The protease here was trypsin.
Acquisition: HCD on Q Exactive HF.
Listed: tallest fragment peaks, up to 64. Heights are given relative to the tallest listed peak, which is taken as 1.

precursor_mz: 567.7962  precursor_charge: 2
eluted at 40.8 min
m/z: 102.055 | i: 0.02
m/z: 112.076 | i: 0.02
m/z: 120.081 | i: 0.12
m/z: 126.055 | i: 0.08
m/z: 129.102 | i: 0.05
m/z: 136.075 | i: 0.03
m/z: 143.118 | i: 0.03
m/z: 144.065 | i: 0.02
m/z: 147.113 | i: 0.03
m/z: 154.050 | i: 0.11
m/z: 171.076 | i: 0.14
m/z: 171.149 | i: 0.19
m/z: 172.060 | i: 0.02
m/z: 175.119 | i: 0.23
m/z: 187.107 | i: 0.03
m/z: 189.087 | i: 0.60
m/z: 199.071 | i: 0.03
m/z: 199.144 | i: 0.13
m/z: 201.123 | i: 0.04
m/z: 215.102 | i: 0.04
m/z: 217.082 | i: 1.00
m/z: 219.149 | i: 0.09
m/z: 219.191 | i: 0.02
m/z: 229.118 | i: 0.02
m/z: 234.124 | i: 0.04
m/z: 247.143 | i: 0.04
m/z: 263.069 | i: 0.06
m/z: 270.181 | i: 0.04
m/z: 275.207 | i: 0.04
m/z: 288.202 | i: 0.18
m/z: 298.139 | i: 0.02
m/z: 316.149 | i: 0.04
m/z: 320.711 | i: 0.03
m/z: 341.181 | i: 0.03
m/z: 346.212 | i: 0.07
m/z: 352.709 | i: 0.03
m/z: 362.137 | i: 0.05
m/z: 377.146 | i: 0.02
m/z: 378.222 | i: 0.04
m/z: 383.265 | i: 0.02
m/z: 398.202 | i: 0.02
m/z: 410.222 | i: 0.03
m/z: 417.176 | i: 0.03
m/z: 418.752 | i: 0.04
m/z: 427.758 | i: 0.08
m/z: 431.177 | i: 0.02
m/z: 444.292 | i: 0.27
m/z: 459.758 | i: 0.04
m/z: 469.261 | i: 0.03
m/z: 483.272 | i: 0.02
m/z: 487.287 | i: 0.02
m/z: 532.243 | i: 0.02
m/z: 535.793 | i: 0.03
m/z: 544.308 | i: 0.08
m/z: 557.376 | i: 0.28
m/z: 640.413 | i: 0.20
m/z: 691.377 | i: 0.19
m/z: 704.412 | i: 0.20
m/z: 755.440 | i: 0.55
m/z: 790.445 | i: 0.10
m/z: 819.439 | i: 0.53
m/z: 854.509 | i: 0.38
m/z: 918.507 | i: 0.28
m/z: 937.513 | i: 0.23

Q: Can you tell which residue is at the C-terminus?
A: The residue is arginine (R).

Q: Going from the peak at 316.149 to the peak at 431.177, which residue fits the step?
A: The peaks are 115.028 apart, matching aspartate (D) with residue mass 115.027.

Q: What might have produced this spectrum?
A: SEVDM[Oxidation]LK[Formyl]IR
Certainty: probable

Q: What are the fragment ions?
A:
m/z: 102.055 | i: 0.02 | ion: Imm-E
m/z: 112.076 | i: 0.02 | ion: unknown
m/z: 120.081 | i: 0.12 | ion: unknown
m/z: 126.055 | i: 0.08 | ion: unknown
m/z: 129.102 | i: 0.05 | ion: unknown
m/z: 136.075 | i: 0.03 | ion: unknown
m/z: 143.118 | i: 0.03 | ion: unknown
m/z: 144.065 | i: 0.02 | ion: unknown
m/z: 147.113 | i: 0.03 | ion: unknown
m/z: 154.050 | i: 0.11 | ion: unknown
m/z: 171.076 | i: 0.14 | ion: unknown
m/z: 171.149 | i: 0.19 | ion: unknown
m/z: 172.060 | i: 0.02 | ion: unknown
m/z: 175.119 | i: 0.23 | ion: y1
m/z: 187.107 | i: 0.03 | ion: int. VD-CO
m/z: 189.087 | i: 0.60 | ion: a2
m/z: 199.071 | i: 0.03 | ion: b2-H2O
m/z: 199.144 | i: 0.13 | ion: unknown
m/z: 201.123 | i: 0.04 | ion: int. EV-CO
m/z: 215.102 | i: 0.04 | ion: int. VD
m/z: 217.082 | i: 1.00 | ion: b2
m/z: 219.149 | i: 0.09 | ion: unknown
m/z: 219.191 | i: 0.02 | ion: unknown
m/z: 229.118 | i: 0.02 | ion: int. EV
m/z: 234.124 | i: 0.04 | ion: unknown
m/z: 247.143 | i: 0.04 | ion: unknown
m/z: 263.069 | i: 0.06 | ion: int. DM[Oxidation]
m/z: 270.181 | i: 0.04 | ion: int. LK[Formyl]
m/z: 275.207 | i: 0.04 | ion: unknown
m/z: 288.202 | i: 0.18 | ion: y2
m/z: 298.139 | i: 0.02 | ion: b3-H2O
m/z: 316.149 | i: 0.04 | ion: b3
m/z: 320.711 | i: 0.03 | ion: y5-CH4SO^2
m/z: 341.181 | i: 0.03 | ion: unknown
m/z: 346.212 | i: 0.07 | ion: unknown
m/z: 352.709 | i: 0.03 | ion: y5^2
m/z: 362.137 | i: 0.05 | ion: int. VDM[Oxidation]
m/z: 377.146 | i: 0.02 | ion: unknown
m/z: 378.222 | i: 0.04 | ion: y6-CH4SO^2
m/z: 383.265 | i: 0.02 | ion: int. LK[Formyl]I
m/z: 398.202 | i: 0.02 | ion: unknown
m/z: 410.222 | i: 0.03 | ion: y6^2
m/z: 417.176 | i: 0.03 | ion: unknown
m/z: 418.752 | i: 0.04 | ion: unknown
m/z: 427.758 | i: 0.08 | ion: y7-CH4SO^2
m/z: 431.177 | i: 0.02 | ion: b4
m/z: 444.292 | i: 0.27 | ion: y3
m/z: 459.758 | i: 0.04 | ion: y7^2
m/z: 469.261 | i: 0.03 | ion: unknown
m/z: 483.272 | i: 0.02 | ion: unknown
m/z: 487.287 | i: 0.02 | ion: unknown
m/z: 532.243 | i: 0.02 | ion: int. DM[Oxidation]LK[Formyl]
m/z: 535.793 | i: 0.03 | ion: precursor-CH4SO^2
m/z: 544.308 | i: 0.08 | ion: unknown
m/z: 557.376 | i: 0.28 | ion: y4
m/z: 640.413 | i: 0.20 | ion: y5-CH4SO
m/z: 691.377 | i: 0.19 | ion: unknown
m/z: 704.412 | i: 0.20 | ion: y5
m/z: 755.440 | i: 0.55 | ion: y6-CH4SO
m/z: 790.445 | i: 0.10 | ion: unknown
m/z: 819.439 | i: 0.53 | ion: y6
m/z: 854.509 | i: 0.38 | ion: y7-CH4SO
m/z: 918.507 | i: 0.28 | ion: y7
m/z: 937.513 | i: 0.23 | ion: unknown